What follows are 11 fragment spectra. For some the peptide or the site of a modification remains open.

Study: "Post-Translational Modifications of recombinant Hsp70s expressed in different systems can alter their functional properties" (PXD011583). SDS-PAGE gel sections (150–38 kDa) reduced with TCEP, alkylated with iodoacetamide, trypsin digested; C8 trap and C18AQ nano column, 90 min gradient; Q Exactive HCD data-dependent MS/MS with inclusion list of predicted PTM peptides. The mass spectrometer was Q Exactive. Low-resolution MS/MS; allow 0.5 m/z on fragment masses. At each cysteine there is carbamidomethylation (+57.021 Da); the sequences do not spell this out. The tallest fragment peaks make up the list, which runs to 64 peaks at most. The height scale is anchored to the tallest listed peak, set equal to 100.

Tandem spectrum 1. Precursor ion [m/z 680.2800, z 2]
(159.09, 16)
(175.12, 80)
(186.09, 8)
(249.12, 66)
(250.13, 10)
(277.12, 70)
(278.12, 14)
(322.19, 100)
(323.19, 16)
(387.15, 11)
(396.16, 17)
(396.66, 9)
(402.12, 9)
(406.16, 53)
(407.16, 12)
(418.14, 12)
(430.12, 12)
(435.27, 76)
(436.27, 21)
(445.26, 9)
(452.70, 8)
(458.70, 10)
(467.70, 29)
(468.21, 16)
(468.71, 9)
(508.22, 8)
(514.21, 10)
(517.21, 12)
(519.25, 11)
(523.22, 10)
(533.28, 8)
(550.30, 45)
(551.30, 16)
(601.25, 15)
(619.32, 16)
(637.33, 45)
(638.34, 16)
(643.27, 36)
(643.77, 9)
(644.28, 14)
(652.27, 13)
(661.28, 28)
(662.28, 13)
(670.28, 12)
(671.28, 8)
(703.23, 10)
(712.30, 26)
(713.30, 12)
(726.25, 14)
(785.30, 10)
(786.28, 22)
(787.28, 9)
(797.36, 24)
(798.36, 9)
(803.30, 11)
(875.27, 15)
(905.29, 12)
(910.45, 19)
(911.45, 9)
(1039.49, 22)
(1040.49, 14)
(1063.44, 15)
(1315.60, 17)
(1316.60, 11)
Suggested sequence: unknown

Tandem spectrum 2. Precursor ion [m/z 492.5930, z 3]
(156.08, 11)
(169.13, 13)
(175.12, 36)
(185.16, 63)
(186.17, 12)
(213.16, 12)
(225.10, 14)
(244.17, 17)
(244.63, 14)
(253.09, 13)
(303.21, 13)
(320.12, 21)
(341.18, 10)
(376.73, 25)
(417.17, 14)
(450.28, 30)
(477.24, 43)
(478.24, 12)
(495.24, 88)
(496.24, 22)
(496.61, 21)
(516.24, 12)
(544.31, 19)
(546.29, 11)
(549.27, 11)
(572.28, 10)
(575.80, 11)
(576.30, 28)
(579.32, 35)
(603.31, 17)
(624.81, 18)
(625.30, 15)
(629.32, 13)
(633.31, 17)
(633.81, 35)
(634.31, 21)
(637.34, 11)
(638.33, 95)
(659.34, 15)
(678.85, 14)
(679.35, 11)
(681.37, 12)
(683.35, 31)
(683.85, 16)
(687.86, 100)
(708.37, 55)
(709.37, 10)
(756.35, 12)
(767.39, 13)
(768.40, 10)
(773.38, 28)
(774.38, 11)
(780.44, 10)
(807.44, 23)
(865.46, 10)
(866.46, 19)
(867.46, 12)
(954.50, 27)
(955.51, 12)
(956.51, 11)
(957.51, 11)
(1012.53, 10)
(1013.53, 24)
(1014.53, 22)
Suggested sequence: not identified

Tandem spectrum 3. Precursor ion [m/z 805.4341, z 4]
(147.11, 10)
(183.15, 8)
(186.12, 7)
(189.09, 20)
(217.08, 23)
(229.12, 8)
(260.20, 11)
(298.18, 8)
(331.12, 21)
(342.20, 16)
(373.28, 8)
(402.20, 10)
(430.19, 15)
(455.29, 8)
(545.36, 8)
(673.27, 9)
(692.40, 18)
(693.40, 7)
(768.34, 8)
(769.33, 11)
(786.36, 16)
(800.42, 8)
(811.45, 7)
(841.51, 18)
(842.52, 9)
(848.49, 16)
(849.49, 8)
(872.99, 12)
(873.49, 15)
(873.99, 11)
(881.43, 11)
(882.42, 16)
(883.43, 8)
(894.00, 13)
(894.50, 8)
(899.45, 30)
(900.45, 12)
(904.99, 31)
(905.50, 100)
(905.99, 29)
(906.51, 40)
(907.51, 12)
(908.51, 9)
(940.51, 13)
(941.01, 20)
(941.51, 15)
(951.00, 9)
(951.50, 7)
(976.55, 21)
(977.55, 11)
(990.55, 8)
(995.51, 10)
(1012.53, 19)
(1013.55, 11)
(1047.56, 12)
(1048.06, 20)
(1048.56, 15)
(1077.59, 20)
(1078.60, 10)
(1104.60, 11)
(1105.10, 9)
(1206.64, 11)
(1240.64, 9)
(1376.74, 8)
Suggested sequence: not identified

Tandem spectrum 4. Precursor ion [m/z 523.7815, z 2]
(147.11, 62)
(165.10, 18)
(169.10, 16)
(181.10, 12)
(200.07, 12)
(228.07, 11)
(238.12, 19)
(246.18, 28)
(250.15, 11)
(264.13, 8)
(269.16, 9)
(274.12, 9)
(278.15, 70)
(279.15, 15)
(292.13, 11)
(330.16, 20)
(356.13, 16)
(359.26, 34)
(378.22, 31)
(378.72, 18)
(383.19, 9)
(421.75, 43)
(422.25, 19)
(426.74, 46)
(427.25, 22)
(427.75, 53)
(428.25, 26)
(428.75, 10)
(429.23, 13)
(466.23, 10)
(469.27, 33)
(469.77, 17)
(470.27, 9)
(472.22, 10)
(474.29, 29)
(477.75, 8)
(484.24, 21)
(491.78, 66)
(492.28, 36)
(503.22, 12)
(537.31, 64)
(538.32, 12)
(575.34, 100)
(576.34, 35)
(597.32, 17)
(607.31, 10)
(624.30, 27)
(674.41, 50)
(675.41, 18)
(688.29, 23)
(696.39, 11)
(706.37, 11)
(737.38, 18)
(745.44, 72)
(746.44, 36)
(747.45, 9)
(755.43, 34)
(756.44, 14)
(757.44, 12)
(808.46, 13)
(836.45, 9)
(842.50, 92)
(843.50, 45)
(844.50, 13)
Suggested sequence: none found

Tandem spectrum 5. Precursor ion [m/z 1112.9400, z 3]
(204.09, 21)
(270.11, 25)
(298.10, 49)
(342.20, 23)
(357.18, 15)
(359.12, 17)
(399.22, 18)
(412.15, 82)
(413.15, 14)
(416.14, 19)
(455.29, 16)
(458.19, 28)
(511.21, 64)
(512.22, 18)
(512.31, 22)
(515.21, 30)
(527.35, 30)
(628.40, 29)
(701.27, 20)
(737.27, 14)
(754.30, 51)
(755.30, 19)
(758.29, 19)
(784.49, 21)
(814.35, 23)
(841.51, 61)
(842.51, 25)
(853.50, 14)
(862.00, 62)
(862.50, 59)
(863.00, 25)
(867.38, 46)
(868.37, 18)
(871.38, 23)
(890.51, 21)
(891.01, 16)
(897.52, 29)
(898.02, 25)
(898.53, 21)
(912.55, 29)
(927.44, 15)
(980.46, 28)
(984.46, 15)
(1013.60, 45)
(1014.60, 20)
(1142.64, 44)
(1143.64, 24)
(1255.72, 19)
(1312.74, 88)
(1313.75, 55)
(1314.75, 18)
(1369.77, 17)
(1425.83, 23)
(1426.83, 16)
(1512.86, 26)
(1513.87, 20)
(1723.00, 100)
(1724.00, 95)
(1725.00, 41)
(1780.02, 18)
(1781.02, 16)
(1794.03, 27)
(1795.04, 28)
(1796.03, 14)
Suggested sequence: no peptide assigned

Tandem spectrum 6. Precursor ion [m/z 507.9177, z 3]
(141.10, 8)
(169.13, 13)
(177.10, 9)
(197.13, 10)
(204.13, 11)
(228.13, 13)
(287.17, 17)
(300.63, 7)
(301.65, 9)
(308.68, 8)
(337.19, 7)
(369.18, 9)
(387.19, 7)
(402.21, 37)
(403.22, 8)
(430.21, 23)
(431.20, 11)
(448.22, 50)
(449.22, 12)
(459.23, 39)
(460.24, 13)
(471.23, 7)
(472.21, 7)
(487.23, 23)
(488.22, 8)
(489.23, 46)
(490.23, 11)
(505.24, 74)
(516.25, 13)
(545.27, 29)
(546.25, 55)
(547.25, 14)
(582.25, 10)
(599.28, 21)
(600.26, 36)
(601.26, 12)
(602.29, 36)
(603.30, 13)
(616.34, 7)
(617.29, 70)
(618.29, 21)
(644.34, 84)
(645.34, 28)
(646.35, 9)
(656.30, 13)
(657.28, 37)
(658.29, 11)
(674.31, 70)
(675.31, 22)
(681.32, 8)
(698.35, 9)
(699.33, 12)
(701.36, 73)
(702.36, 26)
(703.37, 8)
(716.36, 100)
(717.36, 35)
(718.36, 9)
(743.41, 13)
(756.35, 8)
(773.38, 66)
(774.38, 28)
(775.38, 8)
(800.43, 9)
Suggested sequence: unassigned

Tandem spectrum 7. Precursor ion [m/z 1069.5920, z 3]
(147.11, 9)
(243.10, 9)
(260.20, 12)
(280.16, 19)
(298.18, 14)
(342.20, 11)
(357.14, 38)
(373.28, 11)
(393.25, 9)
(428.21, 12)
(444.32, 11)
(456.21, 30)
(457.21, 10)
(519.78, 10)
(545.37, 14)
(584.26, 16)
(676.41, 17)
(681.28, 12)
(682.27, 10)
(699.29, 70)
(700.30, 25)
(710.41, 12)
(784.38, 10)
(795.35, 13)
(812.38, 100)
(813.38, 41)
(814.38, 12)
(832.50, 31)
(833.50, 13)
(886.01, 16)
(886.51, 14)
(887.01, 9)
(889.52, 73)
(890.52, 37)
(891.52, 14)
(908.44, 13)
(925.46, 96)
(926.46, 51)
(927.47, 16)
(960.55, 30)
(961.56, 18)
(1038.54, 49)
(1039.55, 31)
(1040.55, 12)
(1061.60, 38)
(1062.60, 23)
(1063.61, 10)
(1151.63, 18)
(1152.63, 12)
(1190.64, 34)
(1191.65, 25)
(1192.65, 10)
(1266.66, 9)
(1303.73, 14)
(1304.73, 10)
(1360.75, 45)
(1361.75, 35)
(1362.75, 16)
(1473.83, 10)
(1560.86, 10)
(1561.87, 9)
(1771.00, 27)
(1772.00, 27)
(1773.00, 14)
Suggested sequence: not identified

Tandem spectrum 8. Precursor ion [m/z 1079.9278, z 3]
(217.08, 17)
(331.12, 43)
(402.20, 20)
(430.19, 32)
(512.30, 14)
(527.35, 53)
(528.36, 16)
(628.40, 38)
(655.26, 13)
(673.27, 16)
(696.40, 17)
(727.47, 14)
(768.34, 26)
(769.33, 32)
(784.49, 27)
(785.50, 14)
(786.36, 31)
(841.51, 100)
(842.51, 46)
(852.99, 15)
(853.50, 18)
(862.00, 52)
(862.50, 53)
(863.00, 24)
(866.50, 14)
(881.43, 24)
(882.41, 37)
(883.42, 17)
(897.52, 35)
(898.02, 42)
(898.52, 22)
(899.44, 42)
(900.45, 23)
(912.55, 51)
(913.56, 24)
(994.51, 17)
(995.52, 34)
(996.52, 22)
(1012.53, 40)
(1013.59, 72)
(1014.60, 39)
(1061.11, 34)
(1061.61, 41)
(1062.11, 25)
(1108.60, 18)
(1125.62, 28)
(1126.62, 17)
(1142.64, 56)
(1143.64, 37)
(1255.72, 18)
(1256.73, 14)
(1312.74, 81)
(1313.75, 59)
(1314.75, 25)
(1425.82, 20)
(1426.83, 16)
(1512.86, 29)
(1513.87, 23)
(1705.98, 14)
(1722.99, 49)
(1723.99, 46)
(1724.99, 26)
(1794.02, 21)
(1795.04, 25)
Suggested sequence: no peptide assigned

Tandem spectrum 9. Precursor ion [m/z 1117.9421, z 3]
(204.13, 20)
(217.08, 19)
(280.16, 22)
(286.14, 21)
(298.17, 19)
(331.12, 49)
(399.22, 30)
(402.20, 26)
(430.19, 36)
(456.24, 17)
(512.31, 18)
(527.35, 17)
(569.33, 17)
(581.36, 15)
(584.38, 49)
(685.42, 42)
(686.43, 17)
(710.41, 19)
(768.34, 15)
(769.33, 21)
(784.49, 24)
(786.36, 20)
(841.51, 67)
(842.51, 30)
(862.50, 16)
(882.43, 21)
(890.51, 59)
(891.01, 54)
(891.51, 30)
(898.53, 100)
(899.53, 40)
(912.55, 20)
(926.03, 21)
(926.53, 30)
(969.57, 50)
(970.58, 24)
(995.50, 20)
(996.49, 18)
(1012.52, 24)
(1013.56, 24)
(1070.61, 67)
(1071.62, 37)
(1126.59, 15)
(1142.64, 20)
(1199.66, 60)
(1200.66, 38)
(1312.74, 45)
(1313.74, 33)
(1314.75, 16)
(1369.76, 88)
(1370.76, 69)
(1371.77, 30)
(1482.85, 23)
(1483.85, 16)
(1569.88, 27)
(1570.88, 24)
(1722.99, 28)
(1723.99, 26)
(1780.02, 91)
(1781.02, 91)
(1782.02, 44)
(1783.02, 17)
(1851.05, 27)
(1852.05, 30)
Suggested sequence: unassigned

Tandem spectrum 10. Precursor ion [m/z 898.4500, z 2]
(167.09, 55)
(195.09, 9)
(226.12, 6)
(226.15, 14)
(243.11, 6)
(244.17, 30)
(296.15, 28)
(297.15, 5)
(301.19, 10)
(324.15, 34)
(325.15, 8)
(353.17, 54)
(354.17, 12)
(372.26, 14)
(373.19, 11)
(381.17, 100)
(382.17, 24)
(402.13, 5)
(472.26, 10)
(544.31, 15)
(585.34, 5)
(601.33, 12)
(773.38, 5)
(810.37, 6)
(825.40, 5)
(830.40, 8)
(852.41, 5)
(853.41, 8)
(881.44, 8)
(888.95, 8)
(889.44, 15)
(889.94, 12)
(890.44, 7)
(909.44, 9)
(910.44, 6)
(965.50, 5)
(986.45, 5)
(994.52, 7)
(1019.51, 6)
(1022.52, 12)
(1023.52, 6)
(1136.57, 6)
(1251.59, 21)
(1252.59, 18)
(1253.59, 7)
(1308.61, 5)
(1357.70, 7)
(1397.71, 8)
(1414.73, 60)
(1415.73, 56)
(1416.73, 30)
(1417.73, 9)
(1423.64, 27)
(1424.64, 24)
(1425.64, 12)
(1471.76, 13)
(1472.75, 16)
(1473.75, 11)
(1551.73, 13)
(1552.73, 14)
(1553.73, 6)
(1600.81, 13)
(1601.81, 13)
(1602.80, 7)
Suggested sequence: no confident match

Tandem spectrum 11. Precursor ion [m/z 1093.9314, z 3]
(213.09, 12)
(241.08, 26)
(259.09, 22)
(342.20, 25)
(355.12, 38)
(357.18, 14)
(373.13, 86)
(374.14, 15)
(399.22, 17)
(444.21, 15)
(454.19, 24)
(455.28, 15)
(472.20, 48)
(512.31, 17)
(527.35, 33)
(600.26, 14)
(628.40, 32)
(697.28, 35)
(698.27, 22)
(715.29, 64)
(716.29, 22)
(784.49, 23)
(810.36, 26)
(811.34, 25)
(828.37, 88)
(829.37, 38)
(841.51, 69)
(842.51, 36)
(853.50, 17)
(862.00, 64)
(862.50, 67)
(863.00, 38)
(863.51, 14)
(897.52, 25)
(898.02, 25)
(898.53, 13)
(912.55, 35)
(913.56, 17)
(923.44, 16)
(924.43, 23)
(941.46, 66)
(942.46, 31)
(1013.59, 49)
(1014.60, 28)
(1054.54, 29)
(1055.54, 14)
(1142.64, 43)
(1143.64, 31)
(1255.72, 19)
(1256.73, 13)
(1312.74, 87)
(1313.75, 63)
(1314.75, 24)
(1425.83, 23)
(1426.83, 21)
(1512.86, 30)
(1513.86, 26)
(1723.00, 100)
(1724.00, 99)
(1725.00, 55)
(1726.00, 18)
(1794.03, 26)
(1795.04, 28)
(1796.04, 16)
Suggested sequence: none found